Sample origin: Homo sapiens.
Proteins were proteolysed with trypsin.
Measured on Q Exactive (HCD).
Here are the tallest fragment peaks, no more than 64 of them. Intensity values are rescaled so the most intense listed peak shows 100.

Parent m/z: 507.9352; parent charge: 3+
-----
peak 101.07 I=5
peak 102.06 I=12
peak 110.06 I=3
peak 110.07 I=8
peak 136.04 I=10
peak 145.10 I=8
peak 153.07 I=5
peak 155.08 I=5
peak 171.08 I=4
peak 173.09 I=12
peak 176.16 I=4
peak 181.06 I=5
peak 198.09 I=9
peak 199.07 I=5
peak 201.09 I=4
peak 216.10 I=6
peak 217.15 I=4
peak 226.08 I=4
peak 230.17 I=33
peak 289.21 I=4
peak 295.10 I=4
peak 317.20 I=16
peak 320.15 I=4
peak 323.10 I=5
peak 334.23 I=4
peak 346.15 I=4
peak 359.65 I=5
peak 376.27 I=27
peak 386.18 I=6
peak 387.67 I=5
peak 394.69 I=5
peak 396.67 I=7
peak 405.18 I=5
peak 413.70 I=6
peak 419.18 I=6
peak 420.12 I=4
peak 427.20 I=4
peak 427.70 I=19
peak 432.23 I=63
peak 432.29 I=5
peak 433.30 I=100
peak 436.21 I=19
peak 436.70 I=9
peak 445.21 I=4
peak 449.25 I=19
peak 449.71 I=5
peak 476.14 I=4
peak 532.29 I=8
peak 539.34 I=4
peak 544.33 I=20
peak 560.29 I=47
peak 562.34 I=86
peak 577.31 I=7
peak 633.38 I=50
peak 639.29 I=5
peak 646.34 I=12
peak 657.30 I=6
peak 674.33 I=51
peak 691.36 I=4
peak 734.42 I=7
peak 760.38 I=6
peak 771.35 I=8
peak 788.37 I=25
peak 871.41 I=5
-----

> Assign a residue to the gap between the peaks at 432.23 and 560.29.
The spacing of 128.06 matches glutamine (Q), whose residue mass is 128.06.

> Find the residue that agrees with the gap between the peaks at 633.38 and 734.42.
The spacing comes out at 101.04. That corresponds to threonine (T), residue mass 101.05.

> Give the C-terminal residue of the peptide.
That is lysine (K).

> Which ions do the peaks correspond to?
mz,ion
101.07,Q immonium
102.06,E immonium
145.10,int(TA-CO)
155.08,int(TA-H2O)
173.09,int(TA)
198.09,int(NT-H2O)
201.09,int(AE)
216.10,int(NT)
217.15,y2²⁺
230.17,cleaved tag
289.21,a1
317.20,b1
376.27,y1
432.23,b2
433.30,y2
532.29,a3
544.33,y3-H2O
560.29,b3
562.34,y3
633.38,y4
646.34,a4
657.30,b4-NH3
674.33,b4
734.42,y5
760.38,a5
771.35,b5-NH3
788.37,b5
871.41,b6-H2O

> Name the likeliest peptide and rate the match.
[+229.1629]-SDQNNTAEGK[+229.1629]
Confidence: 99%

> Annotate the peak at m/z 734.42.
Ion: y5. m/z: 734.42. Corresponds to the last 5 residues (TAEGK), charge 1+.

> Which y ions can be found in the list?
y1, y2, y3, y4 and y5.

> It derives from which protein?
THUMP domain-containing protein 1 (THUMPD1, Q9NXG2), residues 295 to 304.